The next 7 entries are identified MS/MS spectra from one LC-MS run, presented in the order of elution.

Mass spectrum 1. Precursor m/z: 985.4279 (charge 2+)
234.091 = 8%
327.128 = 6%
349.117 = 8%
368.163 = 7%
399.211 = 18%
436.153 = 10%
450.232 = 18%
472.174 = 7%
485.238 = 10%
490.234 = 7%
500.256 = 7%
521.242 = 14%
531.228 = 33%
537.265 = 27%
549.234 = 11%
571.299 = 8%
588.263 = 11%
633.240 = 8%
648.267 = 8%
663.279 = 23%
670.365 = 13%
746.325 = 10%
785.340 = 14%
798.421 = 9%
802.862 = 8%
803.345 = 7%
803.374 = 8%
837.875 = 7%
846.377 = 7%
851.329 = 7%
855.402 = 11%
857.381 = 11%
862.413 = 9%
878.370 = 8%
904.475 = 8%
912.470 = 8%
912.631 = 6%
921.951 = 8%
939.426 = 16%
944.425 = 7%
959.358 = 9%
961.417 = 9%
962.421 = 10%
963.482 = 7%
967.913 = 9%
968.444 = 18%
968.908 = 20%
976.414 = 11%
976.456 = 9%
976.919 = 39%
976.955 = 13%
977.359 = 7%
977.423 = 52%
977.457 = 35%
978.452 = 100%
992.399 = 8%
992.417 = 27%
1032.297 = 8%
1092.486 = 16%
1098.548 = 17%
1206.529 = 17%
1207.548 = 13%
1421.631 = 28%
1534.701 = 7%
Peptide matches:
#1 C[Carbamidomethyl]TSSINTNNPDQTSSSTR 99%
Formula: C74H124N26O35S
Matched intensity: 54%
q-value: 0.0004
Order not shown by the fragments: C1-S3, P10-T13, S15-R18
Annotated peaks:
y4: 450.232
y5: 537.265
y9: 978.452
y10: 1092.486
y11: 1206.529
y13: 1421.631
y14: 1534.701
b3: 349.117
b4: 436.153
b5: 549.234
b6: 663.279
b8: 878.370
b9: 992.417
y9-NH3: 961.417
y15-NH3²⁺: 802.862
y16-NH3²⁺: 846.377
b5-H2O: 531.228
b7-H2O: 746.325
a2: 234.091
a5: 521.242
prec-NH3²⁺: 976.919
int(NPD): 327.128
y9-NH3 13C: 962.421
prec-NH3²⁺ 13C: 977.423

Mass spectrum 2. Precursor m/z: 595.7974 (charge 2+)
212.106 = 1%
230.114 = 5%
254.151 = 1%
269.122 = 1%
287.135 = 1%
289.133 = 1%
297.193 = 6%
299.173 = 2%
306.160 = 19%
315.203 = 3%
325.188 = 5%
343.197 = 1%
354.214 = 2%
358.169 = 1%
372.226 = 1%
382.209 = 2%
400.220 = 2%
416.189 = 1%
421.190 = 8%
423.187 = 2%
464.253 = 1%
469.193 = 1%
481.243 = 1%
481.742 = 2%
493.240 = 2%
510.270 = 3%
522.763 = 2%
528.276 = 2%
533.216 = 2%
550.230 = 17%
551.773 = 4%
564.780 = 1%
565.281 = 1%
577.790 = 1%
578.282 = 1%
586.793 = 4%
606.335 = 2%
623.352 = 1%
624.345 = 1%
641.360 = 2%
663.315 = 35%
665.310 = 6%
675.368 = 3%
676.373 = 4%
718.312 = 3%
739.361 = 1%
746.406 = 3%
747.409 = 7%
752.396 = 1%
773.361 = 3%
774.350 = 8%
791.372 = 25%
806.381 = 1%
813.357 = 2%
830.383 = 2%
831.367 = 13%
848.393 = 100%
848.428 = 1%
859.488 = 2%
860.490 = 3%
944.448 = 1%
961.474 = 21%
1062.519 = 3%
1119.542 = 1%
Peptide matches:
#1 AGTLGQLEDMR 99%
Formula: C48H83N15O18S
Matched intensity: 82%
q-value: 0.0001
Order not shown by the fragments: M10-R11
Annotated peaks:
y2: 306.160
y3: 421.190
y4: 550.230
y5: 663.315
y6: 791.372
y7: 848.393
y8: 961.474
y8²⁺: 481.243
y9: 1062.519
y10: 1119.542
b3: 230.114
b4: 343.197
b5: 400.220
b6: 528.276
b7: 641.360
y2-NH3: 289.133
y6-H2O: 773.361
y6-NH3: 774.350
y7-H2O: 830.383
y7-NH3: 831.367
y7-NH3²⁺: 416.189
y8-NH3: 944.448
y9-H2O²⁺: 522.763
b3-H2O: 212.106
b4-H2O: 325.188
b5-H2O: 382.209
b6-H2O: 510.270
b7-H2O: 623.352
b7-NH3: 624.345
b8-H2O: 752.396
a4: 315.203
a5: 372.226
prec-H2O²⁺: 586.793
int(LGQ): 299.173
y8²⁺ 13C: 481.742

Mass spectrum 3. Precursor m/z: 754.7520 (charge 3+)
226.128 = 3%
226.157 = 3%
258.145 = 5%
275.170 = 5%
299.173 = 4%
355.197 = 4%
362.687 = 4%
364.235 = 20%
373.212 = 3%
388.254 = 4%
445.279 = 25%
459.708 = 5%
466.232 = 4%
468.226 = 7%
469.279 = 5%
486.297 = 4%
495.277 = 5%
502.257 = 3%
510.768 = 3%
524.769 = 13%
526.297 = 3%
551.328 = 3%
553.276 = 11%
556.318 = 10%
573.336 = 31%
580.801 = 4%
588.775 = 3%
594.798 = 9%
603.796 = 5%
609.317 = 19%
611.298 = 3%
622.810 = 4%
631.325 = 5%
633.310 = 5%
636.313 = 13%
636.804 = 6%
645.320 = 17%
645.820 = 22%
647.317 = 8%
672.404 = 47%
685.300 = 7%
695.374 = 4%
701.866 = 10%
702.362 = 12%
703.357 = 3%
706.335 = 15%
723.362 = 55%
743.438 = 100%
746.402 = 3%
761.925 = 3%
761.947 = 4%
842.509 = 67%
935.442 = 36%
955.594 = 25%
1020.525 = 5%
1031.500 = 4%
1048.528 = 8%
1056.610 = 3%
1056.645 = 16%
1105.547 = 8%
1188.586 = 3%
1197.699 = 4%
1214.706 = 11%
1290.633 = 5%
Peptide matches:
#1 LHIMNNPDIGTTLVAVQGLQK 99%
Formula: C99H168N28O30S
Matched intensity: 85%
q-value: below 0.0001
Order not shown by the fragments: L1-I3, P7-D8, Q20-K21
Annotated peaks:
y2: 275.170
y3: 388.254
y4: 445.279
y5: 573.336
y6: 672.404
y7: 743.438
y8: 842.509
y9: 955.594
y10: 1056.645
y12: 1214.706
b3: 364.235
b4: 495.277
b5: 609.317
b6: 723.362
b8: 935.442
b8²⁺: 468.226
b9: 1048.528
b9²⁺: 524.769
b10: 1105.547
b10²⁺: 553.276
b11²⁺: 603.796
y2-NH3: 258.145
y5-NH3: 556.318
y12-NH3: 1197.699
y15-NH3²⁺: 761.925
b6-NH3: 706.335
b8-NH3²⁺: 459.708
b9-NH3: 1031.500
b11-H2O: 1188.586
b11-H2O²⁺: 594.798
b12-NH3: 1290.633
b12-H2O²⁺: 645.320
b12-NH3²⁺: 645.820
b13-H2O²⁺: 701.866
b13-NH3²⁺: 702.362
a9: 1020.525
int(AVQ): 299.173

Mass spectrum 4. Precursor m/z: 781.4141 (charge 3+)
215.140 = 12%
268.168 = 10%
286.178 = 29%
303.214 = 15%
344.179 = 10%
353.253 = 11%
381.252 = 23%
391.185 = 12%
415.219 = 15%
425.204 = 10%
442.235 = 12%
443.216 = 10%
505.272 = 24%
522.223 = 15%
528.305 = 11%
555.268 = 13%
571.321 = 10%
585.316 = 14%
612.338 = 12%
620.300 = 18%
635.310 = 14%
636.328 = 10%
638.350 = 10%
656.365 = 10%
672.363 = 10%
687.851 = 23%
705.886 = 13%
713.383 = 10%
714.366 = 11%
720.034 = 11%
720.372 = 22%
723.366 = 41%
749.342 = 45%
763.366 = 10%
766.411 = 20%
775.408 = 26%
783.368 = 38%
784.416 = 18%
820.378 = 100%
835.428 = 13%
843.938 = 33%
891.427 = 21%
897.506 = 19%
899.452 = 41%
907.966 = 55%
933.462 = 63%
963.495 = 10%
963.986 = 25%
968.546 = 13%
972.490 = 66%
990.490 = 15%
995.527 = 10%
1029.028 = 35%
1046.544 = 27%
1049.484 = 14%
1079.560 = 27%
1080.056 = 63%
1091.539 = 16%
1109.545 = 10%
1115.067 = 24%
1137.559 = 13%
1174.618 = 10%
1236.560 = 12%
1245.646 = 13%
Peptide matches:
#1 IATLEQQLAEAQLIAEDSDRK 99%
Formula: C99H168N28O37
Matched intensity: 75%
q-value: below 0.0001
Order not shown by the fragments: S18-D19, R20-K21
Annotated peaks:
y2: 303.214
y4: 505.272
y5: 620.300
y6: 749.342
y7: 820.378
y8: 933.462
y9: 1046.544
y10: 1174.618
y11: 1245.646
y12²⁺: 687.851
y13²⁺: 723.366
y15²⁺: 843.938
y16²⁺: 907.966
y17²⁺: 972.490
y18²⁺: 1029.028
y19²⁺: 1079.560
y19³⁺: 720.034
y20²⁺: 1115.067
b3: 286.178
b5: 528.305
b6: 656.365
b7: 784.416
b8: 897.506
b9: 968.546
y13-H2O²⁺: 714.366
y15-NH3²⁺: 835.428
y16-NH3²⁺: 899.452
y17-H2O²⁺: 963.495
y17-NH3²⁺: 963.986
b3-H2O: 268.168
b4-H2O: 381.252
b6-H2O: 638.350
b7-H2O: 766.411
prec-H2O³⁺: 775.408
int(TL): 215.140
int(ATLE): 415.219
y19³⁺ 13C: 720.372
y19²⁺ 13C: 1080.056

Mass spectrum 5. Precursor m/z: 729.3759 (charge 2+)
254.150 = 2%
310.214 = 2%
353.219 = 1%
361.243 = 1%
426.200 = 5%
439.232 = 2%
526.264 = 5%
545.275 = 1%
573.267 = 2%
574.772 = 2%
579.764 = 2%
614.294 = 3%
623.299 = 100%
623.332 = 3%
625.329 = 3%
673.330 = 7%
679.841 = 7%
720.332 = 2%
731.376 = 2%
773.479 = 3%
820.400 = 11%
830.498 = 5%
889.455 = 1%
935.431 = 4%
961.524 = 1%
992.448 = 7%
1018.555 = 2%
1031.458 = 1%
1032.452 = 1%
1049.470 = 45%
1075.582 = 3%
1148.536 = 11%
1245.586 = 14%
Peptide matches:
#1 VLPVGGDFFSYTR 99%
Formula: C69H100N16O19
Matched intensity: 88%
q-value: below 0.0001
Order not shown by the fragments: Y11-R13
Annotated peaks:
y3: 439.232
y4: 526.264
y5: 673.330
y6: 820.400
y7: 935.431
y8: 992.448
y9: 1049.470
y10: 1148.536
y10²⁺: 574.772
y11: 1245.586
y11²⁺: 623.299
y12²⁺: 679.841
b3: 310.214
y9-H2O: 1031.458
y9-NH3: 1032.452
y11-H2O²⁺: 614.294
int(PVG): 254.150
int(PVGGD): 426.200
int(PVGGDF): 573.267

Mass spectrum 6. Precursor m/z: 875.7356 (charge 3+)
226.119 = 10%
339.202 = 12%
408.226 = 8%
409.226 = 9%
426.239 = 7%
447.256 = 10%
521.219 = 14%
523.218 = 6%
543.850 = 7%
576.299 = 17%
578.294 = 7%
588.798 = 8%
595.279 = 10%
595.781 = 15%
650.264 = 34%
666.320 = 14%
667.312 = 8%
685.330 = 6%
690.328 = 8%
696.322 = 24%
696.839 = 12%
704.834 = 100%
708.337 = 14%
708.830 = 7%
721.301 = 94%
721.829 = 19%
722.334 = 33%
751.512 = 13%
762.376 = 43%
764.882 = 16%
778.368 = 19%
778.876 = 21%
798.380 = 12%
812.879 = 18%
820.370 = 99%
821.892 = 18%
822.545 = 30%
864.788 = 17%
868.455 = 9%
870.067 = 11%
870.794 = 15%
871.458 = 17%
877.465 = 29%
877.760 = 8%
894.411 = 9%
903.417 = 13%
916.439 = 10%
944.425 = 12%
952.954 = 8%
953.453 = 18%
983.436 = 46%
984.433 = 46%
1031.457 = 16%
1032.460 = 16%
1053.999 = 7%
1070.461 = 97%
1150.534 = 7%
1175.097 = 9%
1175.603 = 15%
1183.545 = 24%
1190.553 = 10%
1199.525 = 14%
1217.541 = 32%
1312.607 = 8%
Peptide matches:
#1 YYFYHGLSWPQLSYVAEDDSGK 90%
Formula: C124H165N27O37
Matched intensity: 64%
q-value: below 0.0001
Order not shown by the fragments: Y1-L7, P10-Q11, D18-K22
Annotated peaks:
y5: 521.219
y6: 650.264
y7: 721.301
y8: 820.370
y9: 983.436
y10: 1070.461
y11: 1183.545
y13²⁺: 704.834
b7: 944.425
b8: 1031.457
b9: 1217.541
b11²⁺: 721.829
b12²⁺: 778.368
b13²⁺: 821.892
b14²⁺: 903.417
b15²⁺: 952.954
y13-NH3²⁺: 696.322
b9-H2O: 1199.525
b13-H2O²⁺: 812.879
b14-H2O²⁺: 894.411
a7: 916.439
prec-NH3³⁺: 870.067
int(PQ): 226.119
int(PQL): 339.202
b12²⁺ 13C: 778.876
b15²⁺ 13C: 953.453
y9 13C: 984.433
b8 13C: 1032.460

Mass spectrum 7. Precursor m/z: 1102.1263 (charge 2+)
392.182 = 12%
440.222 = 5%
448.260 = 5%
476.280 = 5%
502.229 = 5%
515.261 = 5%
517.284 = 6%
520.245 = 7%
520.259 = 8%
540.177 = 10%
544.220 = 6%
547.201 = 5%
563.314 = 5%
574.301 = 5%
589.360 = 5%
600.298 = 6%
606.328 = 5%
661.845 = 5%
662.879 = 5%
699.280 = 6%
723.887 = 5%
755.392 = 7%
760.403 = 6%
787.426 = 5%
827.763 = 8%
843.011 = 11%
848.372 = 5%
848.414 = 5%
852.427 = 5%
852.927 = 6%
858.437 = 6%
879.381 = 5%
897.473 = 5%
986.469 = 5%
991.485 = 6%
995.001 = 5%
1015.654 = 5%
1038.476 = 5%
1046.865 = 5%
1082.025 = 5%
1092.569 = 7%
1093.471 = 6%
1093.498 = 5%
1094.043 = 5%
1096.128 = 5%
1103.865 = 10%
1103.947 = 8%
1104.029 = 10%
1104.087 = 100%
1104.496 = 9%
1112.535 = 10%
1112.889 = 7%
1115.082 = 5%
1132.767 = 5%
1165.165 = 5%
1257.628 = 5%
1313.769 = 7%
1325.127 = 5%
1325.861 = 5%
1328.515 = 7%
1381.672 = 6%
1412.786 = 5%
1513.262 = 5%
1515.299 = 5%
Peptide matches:
#1 IDYQPFDPVLLLSLISTIR 90%
Formula: C104H167N23O29
Matched intensity: 9%
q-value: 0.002
Order not shown by the fragments: I1-Y3, P5-D7, P8-L10, L11-L14, S16-R19
Annotated peaks:
y4: 476.280
y5: 589.360
y9: 1015.654
b3: 392.182
b4: 520.245
b7: 879.381
b4-H2O: 502.229

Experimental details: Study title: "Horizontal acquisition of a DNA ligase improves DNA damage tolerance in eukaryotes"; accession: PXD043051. Origin (species): Adineta vaga. Sample conditions: material: whole animal soluble protein extract. Digestion: trypsin. Measurements were performed with timsTOF Pro as the instrument.